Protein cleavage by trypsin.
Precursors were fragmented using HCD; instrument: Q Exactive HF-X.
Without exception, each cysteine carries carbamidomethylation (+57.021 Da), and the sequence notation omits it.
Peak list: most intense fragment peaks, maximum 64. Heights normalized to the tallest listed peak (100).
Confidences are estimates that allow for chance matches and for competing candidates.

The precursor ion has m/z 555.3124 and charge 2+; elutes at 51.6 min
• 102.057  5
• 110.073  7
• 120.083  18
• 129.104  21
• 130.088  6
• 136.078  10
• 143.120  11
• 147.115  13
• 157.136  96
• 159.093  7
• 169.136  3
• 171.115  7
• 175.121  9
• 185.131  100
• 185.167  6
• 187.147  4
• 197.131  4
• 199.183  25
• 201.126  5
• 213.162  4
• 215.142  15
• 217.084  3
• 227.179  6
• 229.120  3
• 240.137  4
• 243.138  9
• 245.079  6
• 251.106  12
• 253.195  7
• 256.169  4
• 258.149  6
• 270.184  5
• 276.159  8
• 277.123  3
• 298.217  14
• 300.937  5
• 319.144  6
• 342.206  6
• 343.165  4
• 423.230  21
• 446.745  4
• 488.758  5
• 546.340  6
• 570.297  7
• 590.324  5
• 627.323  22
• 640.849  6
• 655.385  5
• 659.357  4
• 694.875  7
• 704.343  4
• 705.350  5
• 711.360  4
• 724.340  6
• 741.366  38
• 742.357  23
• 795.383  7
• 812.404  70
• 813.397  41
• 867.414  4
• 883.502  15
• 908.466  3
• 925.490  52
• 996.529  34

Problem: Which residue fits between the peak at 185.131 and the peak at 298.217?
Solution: Gap: 113.086 | Match: leucine or isoleucine (L/I) | Residue mass: 113.084

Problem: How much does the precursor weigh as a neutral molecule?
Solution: 1108.610 Da. Working: subtract the proton mass 1.00728 from the m/z, then multiply by 2.

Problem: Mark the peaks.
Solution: E immonium (102.057); F immonium (120.083); y1-H2O (129.104); y1-NH3 (130.088); y1 (147.115); a2 (157.136); b2 (185.131); int(AIA) (256.169); y2-H2O (258.149); y2 (276.159); int(FE) (277.123); b3 (298.217); int(NGF) (319.144); y3 (423.230); y4 (570.297); y5 (627.323); y6-NH3 (724.340); y6 (741.366); y7-NH3 (795.383); y7 (812.404); y8-NH3 (908.466); y8 (925.490); y9 (996.529)

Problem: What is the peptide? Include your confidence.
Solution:
#1 IAIANGFFEK [very strong, 99%]

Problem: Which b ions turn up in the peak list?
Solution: b2 and b3.

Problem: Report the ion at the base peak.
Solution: The ion observed at m/z 185.131 is b2. It represents the first 2 residues (IA), charge 1+.